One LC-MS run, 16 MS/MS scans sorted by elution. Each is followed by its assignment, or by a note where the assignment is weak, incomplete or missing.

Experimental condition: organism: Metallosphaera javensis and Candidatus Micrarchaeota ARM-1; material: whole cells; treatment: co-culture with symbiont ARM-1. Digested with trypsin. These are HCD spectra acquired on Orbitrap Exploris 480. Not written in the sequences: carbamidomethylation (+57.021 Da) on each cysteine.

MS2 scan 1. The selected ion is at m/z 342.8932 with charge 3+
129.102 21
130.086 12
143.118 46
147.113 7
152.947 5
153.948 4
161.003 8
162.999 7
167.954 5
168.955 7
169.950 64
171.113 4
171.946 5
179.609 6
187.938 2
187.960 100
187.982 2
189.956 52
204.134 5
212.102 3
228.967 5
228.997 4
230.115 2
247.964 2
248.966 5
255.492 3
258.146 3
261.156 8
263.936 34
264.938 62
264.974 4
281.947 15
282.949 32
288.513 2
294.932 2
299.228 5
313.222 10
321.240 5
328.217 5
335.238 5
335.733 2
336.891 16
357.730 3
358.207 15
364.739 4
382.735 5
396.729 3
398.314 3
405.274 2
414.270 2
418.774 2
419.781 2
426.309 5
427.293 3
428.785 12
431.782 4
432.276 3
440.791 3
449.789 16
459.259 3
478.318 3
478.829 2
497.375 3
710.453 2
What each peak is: y1 +K 147.113, y2 +G 204.134, y3 +G 261.156, y4 +P 358.207, y4²⁺ 179.609, y5 +T 459.259, y7²⁺ +IK[Methyl] 357.730, y8²⁺ +K[Methyl] 428.785, y9²⁺ +V 478.318, b2 +AV 171.113, b3 +K[Methyl] 313.222, b4 +I 426.309, b6²⁺ +K[Methyl]T 335.238, b9²⁺ +PGG 440.791, y1-H2O 129.102, y1-NH3 130.086, y8-H2O²⁺ 419.781, b9-H2O²⁺ 431.782, b9-NH3²⁺ 432.276, a2 143.118, a4 398.314, precursor-H2O³⁺ 336.891, int PGG 212.102
Leading candidate: AVK[Methyl]IK[Methyl]TPGGK
Reliability: 0.90
Not ruled out: nothing close
Formula: C47H87N13O12
Observed mass: 1025.658 Da

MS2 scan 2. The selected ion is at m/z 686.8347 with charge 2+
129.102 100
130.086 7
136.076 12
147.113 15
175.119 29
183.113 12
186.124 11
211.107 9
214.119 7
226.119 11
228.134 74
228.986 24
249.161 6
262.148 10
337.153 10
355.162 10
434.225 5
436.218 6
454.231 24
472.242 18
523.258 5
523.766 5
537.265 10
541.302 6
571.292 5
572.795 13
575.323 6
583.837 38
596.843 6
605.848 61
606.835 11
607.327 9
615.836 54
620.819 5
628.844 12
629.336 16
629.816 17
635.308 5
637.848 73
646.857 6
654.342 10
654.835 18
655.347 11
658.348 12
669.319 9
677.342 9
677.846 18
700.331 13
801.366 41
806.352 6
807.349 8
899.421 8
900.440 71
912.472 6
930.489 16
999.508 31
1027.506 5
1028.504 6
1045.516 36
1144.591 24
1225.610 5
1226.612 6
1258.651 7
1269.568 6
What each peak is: y1 +R 175.119, y2 +S 262.148, y4 +SS 436.218, y5 +T 537.265, y6 +Y 700.331, y7 +T 801.366, y8 +V 900.440, y9 +V 999.508, b4 472.242, y11-NH3 1225.610, b3-H2O 355.162, b4-H2O 454.231, b6-H2O 654.342, precursor-H2O²⁺ 677.342, imm(Y) 136.076, b6-H2O 13C 655.347, precursor-H2O²⁺ 13C 677.846, y11-NH3 13C 1226.612
Leading candidate: EDKVVTYTSSSR via the M+1 peak
Reliability: 0.90
Not ruled out: nothing close
Formula: C57H94N16O23
Observed mass: 1371.655 Da (M+1 peak)

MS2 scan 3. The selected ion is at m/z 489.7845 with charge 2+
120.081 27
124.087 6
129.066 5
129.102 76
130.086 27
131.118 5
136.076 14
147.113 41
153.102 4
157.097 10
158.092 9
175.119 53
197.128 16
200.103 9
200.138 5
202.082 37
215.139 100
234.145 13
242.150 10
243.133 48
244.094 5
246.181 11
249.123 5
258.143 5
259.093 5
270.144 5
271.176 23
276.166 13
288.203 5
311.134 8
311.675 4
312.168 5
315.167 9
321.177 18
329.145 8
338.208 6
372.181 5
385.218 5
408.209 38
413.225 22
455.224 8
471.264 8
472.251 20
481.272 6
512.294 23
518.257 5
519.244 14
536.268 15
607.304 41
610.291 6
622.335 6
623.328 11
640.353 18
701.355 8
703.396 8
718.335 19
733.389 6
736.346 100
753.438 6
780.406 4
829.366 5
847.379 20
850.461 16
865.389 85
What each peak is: no assignments
Leading candidate: unknown
Observed mass: 977.554 Da

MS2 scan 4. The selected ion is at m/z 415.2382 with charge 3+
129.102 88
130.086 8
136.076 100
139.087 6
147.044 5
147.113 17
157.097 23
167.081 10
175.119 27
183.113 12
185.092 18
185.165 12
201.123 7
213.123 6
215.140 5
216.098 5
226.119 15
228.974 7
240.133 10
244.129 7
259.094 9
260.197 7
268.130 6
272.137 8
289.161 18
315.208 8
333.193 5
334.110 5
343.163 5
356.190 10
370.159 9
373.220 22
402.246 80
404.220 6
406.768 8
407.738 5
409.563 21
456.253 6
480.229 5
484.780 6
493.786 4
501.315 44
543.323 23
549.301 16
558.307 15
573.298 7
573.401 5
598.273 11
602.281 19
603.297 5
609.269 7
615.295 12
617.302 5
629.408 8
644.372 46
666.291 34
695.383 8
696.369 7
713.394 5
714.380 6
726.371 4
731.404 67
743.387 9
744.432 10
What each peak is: y1 +K 147.113, y8²⁺ 493.786, y9²⁺ +E 558.307, b9²⁺ 549.301, y1-H2O 129.102, y1-NH3 130.086, y2-NH3 201.123, y8-H2O²⁺ 484.780, b2-H2O 240.133, b3-NH3 370.159, b3-H2O²⁺ 185.092, precursor-NH3³⁺ 409.563
Leading candidate: KEEQIE[Methyl]VRAK
Reliability: 0.20
Not ruled out: KEEQIEVR[Methyl]AK (confidence 0.15)
Too few site-determining ions to place the modification firmly.
Observed mass: 1242.693 Da

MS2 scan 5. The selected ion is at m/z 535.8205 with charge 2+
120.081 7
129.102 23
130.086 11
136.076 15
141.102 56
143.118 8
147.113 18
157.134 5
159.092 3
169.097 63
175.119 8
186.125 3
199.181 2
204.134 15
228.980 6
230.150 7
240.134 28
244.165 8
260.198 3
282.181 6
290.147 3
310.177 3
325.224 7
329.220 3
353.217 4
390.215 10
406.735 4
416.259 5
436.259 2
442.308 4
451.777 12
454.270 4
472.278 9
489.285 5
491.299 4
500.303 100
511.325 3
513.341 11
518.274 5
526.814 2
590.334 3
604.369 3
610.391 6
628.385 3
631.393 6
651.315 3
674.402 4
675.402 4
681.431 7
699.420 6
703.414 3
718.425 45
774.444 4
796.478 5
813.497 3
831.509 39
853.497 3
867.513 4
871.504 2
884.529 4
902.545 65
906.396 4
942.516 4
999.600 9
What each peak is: y1 +K 147.113, y2 +G 204.134, y3 +W 390.215, y4 +V 489.285, y5 +K[Methyl] 631.393, y6 +S 718.425, y7 +I 831.509, y7²⁺ 416.259, y8 +A 902.545, y8²⁺ 451.777, y9 +P 999.600, y9²⁺ 500.303, b2 +AP 169.097, b3 +A 240.134, b4 +I 353.217, b7 +SK[Methyl]V 681.431, b8 +W 867.513, y1-H2O 129.102, y1-NH3 130.086, y2-H2O 186.125, y7-H2O 813.497, y8-H2O 884.529, y9-H2O²⁺ 491.299, a2 141.102, a4 325.224, precursor-H2O²⁺ 526.814, int SK[Methyl] 230.150, int PAI 282.181, int SK[Methyl]V 329.220, int PAISK[Methyl] 511.325, int PAISK[Methyl]V 610.391, imm(W) 159.092
Leading candidate: APAISK[Methyl]VWGK
Reliability: 0.90
Not ruled out: nothing close
Formula: C51H83N13O12
Observed mass: 1069.626 Da

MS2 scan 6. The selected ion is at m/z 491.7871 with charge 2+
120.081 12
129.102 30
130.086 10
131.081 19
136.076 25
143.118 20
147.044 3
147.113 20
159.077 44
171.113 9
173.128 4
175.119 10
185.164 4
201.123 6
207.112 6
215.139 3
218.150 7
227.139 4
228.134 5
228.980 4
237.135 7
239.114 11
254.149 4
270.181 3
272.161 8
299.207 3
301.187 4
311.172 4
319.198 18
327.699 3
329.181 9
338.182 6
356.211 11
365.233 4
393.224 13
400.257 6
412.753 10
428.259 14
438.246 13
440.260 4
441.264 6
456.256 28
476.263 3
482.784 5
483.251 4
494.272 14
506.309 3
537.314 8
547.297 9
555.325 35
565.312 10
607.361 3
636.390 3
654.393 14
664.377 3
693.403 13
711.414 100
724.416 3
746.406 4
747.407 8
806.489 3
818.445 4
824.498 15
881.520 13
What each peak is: y1 +K 147.113, y2 +A 218.150, y3 +T 319.198, y4 +H 456.256, y5 +V 555.325, y6 +V 654.393, y6²⁺ 327.699, y7 +G 711.414, y7²⁺ 356.211, y8 +L 824.498, y8²⁺ 412.753, y9 +G 881.520, y9²⁺ 441.264, b2 +TG 159.077, b3 +L 272.161, b4 +G 329.181, b7 +VVH 664.377, y1-H2O 129.102, y1-NH3 130.086, y2-NH3 201.123, y3-H2O 301.187, y4-H2O 438.246, y5-H2O 537.314, y7-H2O 693.403, y8-H2O 806.489, b3-H2O 254.149, b4-H2O 311.172, b9-H2O 818.445, a2 131.081, precursor-H2O²⁺ 482.784, int GL-CO 143.118, int GL 171.113, int GLG 228.134, int VH 237.135, int HT 239.114, int LGV 270.181, int VHT 338.182, int GVVH 393.224
Leading candidate: TGLGVVHTAK
Reliability: 0.99
Not ruled out: nothing close
Formula: C43H75N13O13
Observed mass: 981.560 Da
Peptide ends: one end was not made by the enzyme

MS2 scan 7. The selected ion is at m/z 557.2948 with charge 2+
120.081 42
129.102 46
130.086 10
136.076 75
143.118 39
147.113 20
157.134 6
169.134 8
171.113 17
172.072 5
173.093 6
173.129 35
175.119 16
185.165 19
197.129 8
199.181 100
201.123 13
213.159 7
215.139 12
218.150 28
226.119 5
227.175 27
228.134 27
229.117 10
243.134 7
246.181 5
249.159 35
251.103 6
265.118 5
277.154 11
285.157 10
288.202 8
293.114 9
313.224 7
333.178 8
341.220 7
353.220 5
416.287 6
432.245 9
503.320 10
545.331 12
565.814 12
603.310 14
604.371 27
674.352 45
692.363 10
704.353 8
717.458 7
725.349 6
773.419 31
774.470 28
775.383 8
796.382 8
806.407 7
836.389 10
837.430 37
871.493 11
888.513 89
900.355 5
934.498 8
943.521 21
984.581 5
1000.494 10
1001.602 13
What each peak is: no assignments
Leading candidate: no peptide assigned
Observed mass: 1112.575 Da

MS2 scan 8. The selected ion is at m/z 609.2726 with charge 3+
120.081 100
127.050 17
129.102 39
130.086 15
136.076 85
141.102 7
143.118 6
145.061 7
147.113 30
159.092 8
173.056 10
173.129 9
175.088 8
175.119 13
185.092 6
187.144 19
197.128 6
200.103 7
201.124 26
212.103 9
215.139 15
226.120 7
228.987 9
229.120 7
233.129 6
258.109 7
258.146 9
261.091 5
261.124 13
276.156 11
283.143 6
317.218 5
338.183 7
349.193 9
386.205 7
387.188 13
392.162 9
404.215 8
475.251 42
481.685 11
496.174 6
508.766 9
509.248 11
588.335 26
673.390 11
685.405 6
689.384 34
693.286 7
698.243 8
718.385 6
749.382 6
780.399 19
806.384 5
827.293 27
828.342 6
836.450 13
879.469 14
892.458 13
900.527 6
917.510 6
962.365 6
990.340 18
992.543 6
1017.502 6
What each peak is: y1 +K 147.113, y2 +E 276.156, y3 +Q 404.215, y4 +A 475.251, y5 +L 588.335, y6 +T 689.384, y7 +F 836.450, b2 +GD 173.056, b5 +EGH 496.174, b6 +W[Oxidation] 698.243, b7 +E 827.293, y1-H2O 129.102, y1-NH3 130.086, y2-H2O 258.146, y3-H2O 386.205, y3-NH3 387.188, y4-H2O²⁺ 229.120, a2 145.061, int TL-CO 187.144, int TL-H2O 197.128, int AQ 200.103, int TL 215.139, int QE 258.109, imm(F) 120.081, imm(Y) 136.076, imm(W) 159.092
Leading candidate: GDEGHW[Oxidation]EYFTLAQEK
Reliability: 0.70
Not ruled out: nothing close
Observed mass: 1824.796 Da

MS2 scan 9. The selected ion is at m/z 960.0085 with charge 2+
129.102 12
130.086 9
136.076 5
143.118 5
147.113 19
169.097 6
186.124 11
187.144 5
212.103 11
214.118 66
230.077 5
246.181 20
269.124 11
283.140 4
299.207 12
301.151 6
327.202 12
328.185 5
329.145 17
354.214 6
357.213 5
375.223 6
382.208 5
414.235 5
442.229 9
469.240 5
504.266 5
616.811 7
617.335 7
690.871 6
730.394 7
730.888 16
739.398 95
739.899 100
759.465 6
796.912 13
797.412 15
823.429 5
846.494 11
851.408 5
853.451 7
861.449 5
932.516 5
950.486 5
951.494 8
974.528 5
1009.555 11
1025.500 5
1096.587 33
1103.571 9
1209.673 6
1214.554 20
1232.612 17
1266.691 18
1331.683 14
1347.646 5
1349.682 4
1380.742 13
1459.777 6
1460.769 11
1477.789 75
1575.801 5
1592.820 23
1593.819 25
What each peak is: y1 +K 147.113, y2 +V 246.181, y3 +E 375.223, y4 +E 504.266, y6 +K[Methyl]L 759.465, y7 +S 846.494, y8 +Y 1009.555, y9 +S 1096.587, y10 +L 1209.673, y11 +G 1266.691, y12 +N 1380.742, y12²⁺ 690.871, y13 +P 1477.789, y13²⁺ 739.398, y14 +D 1592.820, y14²⁺ 796.912, y15²⁺ +I 853.451, b3 +GGV 214.118, b4 +I 327.202, b5 +D 442.229, b9 823.429, y1-H2O 129.102, y1-NH3 130.086, y3-H2O 357.213, y13-H2O 1459.777, y13-NH3 1460.769, y13-H2O²⁺ 730.394, y13-NH3²⁺ 730.888, y14-NH3 1575.801, a3 186.124, a4 299.207, a5 414.235, precursor-NH3²⁺ 951.494, int PN 212.103, int PNG 269.124, int VID 328.185, int PNGL 382.208, int PNGLS 469.240, imm(Y) 136.076, y13²⁺ 13C 739.899, y14²⁺ 13C 797.412, y14 13C 1593.819
Leading candidate: GGVIDPNGLSYSK[Methyl]LEEVK
Reliability: 0.85
Not ruled out: nothing close
Formula: C85H139N21O29
Observed mass: 1918.002 Da

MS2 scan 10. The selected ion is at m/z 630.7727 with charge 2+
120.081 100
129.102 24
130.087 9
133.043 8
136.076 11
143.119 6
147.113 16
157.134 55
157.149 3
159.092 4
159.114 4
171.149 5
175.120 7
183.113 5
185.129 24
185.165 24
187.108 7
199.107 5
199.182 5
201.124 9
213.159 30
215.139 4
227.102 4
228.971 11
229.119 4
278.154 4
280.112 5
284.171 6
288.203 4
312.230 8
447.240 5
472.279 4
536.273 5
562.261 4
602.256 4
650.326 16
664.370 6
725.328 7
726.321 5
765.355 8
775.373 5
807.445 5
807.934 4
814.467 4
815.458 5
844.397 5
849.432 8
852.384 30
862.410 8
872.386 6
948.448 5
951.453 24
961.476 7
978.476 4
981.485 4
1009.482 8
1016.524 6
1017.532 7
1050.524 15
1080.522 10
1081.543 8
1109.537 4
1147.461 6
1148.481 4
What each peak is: y1 +K 147.113, y2 +H 284.171, y3 +Y 447.240, y4 +D 562.261, y5 +Y 725.328, y6 +F 872.386, y8 +DC 1147.461, b2 +ID 229.119, y1-H2O 129.102, y1-NH3 130.087, a2 201.124, imm(F) 120.081, imm(C(cam)) 133.043, imm(Y) 136.076
Leading candidate: IDCFYDYHK
Reliability: 0.99
Not ruled out: nothing close
Formula: C58H77N13O17S
Observed mass: 1259.531 Da
Peptide ends: one end was not made by the enzyme

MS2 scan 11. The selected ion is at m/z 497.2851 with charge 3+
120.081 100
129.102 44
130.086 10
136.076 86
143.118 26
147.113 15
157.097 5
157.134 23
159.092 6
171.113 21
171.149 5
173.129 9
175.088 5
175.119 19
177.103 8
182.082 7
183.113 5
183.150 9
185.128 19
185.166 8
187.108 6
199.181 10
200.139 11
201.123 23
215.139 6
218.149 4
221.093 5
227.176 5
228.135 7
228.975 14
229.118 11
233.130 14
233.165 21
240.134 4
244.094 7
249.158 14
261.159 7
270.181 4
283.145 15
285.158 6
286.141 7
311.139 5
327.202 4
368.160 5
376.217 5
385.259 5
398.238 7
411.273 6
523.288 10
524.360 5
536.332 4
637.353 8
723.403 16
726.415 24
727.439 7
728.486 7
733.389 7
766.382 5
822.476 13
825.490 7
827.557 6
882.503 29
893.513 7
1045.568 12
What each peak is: no assignments
Leading candidate: unidentified
Observed mass: 1488.833 Da

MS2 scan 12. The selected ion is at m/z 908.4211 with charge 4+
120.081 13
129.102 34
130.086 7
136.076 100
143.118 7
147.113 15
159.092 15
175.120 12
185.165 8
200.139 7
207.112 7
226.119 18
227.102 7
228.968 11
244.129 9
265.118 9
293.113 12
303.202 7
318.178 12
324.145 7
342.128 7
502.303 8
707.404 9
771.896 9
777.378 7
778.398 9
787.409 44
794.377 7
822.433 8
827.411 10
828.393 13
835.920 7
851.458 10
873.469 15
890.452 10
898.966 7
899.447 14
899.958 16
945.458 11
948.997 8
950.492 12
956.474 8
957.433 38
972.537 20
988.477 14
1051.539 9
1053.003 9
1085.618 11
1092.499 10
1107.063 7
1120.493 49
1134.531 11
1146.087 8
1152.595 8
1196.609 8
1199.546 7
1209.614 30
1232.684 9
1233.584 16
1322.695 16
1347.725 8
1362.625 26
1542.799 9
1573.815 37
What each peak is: y1 +K 147.113, y3 +GV 303.202, y6 +FKE 707.404, y7 +D 822.433, y8 +Q 950.492, y9 +T 1051.539, y10 +T 1152.595, y11 +G 1209.614, y12 +L 1322.695, y14 +GY 1542.799, y14²⁺ 771.896, y15²⁺ +Q 835.920, y21³⁺ 794.377, b9 1134.531, y1-H2O 129.102, y1-NH3 130.086, y15-NH3²⁺ 827.411, imm(F) 120.081, imm(Y) 136.076
Leading candidate: ALYHDLEEYLEYESAMQGYLGTTQDFKEGVK via the M+3 peak
Reliability: 0.60
Not ruled out: ALYHDLEEYLEYESAMQ[Deamidated]GYLGTTQDFKEGVK via the M+2 peak (confidence 0.30)
The extra dalton could be deamidation or an isotope peak.
Observed mass: 3629.655 Da (M+3 peak)

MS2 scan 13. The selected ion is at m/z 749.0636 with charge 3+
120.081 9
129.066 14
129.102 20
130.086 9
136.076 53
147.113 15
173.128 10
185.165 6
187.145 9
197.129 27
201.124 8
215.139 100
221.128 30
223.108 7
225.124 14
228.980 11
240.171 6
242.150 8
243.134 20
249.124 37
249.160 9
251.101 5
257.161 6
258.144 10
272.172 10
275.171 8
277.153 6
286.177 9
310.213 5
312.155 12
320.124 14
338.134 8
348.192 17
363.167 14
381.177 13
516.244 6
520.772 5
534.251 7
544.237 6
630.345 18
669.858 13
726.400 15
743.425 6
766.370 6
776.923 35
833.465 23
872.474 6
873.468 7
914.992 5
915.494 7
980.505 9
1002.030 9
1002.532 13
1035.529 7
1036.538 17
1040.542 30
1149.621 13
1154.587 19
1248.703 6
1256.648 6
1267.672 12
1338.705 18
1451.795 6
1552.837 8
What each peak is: y1 +K 147.113, y2 +Q 275.171, y8 1040.542, y8²⁺ 520.772, y9 +N 1154.587, y10 +L 1267.672, y11 +A 1338.705, y11²⁺ 669.858, y12 +L 1451.795, y12²⁺ 726.400, y13 +T 1552.837, y13²⁺ 776.923, y14²⁺ +I 833.465, y15²⁺ +Y 914.992, y17²⁺ +SS 1002.030, b2 +EI 243.134, y1-H2O 129.102, y1-NH3 130.086, y2-H2O 257.161, y2-NH3 258.144, b2-H2O 225.124, b3-H2O 312.155, a2 215.139, int IS-CO 173.128, int IS 201.124, int SY-CO 223.108, int PK[Methyl] 240.171, int YI-CO 249.160, int SY 251.101, int YI 277.153, int TLA 286.177, int SSY-H2O 320.124, int SSY 338.134, imm(F) 120.081, imm(Y) 136.076, y15²⁺ 13C 915.494, y17²⁺ 13C 1002.532
Leading candidate: EISSYITLALNPK[Methyl]FYSEQK
Reliability: 0.65
Not ruled out: EISSYITLALNPKFYSE[Methyl]QK (confidence 0.20)
Too few site-determining ions to place the modification firmly.
Observed mass: 2244.169 Da

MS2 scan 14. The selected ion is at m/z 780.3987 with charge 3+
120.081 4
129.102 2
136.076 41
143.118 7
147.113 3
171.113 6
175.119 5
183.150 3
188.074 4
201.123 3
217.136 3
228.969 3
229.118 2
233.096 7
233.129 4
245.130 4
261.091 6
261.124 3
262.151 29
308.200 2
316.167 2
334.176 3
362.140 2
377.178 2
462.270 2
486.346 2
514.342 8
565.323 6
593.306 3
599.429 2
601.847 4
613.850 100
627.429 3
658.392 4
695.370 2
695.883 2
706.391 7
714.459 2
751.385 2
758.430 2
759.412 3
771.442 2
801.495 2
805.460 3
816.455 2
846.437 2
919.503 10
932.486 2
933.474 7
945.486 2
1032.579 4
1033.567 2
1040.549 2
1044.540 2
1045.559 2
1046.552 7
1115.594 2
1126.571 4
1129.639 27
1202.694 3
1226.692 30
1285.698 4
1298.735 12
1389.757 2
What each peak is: no assignments
Leading candidate: unassigned
Observed mass: 2338.174 Da

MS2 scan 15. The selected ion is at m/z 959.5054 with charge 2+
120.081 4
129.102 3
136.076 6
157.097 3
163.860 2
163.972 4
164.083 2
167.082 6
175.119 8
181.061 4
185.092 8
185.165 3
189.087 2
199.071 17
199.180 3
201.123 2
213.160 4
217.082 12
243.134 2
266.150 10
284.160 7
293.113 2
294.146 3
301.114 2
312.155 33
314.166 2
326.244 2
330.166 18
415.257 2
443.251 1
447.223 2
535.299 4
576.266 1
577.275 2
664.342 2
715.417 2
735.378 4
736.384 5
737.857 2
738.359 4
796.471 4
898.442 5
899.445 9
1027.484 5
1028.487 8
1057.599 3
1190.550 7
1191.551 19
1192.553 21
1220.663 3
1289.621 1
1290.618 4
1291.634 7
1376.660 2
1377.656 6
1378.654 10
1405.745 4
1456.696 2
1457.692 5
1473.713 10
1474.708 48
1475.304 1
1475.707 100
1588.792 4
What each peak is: y1 +R 175.119, y9 1057.599, y10 +Y 1220.663, y12 +NA 1405.745, a2 201.123, imm(Y) 136.076
Leading candidate: LN[Deamidated]NAVNAYTQIAEILNR
Reliability: 0.35
Not ruled out: LNN[Deamidated]AVNAYTQIAEILNR (confidence 0.25)
Too few site-determining ions to place the modification firmly.
Observed mass: 1916.996 Da

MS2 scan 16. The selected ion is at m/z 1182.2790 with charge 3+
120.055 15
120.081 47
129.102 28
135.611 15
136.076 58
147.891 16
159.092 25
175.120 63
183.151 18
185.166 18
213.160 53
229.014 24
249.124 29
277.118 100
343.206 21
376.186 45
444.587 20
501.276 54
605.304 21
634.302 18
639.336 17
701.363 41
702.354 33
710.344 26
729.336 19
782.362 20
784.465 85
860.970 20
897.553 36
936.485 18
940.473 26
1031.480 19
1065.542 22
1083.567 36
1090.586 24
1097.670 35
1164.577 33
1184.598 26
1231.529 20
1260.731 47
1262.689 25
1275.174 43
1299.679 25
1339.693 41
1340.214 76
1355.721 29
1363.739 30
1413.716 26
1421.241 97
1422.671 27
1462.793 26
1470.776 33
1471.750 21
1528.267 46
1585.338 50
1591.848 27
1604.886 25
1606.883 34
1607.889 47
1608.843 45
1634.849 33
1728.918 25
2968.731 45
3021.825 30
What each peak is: y1 +R 175.120, y3 +PA 343.206, y5 +GT 501.276, y8 +GLI 784.465, y9 +L 897.553, y11 +SL 1097.670, y12 +Y 1260.731, b2 +FE 277.118, b3 +V 376.186, a2 249.124, imm(F) 120.081, imm(Y) 136.076
Leading candidate: FEVLDVYEGQSVVLNSPEEM[Oxidation]YSLLGLIGTPAR via the M+3 peak
Reliability: 0.80
Not ruled out: FEVLDVYEGQSVVLN[Deamidated]SPEEM[Oxidation]YSLLGLIGTPAR via the M+2 peak (confidence 0.05)
The extra dalton could be deamidation or an isotope peak.
Observed mass: 3543.815 Da (M+3 peak)